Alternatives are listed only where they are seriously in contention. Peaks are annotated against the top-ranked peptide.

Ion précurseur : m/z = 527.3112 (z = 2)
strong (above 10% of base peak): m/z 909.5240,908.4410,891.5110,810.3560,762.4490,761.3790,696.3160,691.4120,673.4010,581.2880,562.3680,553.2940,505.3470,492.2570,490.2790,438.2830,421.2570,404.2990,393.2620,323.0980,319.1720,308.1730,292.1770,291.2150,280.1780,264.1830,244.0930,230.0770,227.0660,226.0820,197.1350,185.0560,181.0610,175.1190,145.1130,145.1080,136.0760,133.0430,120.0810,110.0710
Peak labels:
291.22  y1
404.30  y2
505.35  y3
562.37  y4
691.41  y5
762.45  y6
292.18  b1
492.26  b3
673.40  y5-H2O
264.18  a1
120.08  imm F
145.11  whole tag
Top hit: [iTRAQ4plex]-FAEGTLK[iTRAQ4plex] [99%]
Error: -3.0 ppm
Backbone bonds with an ion: 6 of 6
From protein: Cilia- and flagella-associated protein 57 (Cfap57, Q9D180)
Location: 182-188
Precursor neutral mass: 1052.608 Da

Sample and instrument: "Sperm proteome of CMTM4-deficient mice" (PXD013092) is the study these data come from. Sample source (organism): Mus musculus. Sample details: material: sperm; itraq mix: Cmtm4 knockout and wild type. Peptides were generated by digestion with trypsin. Instrument: Q Exactive.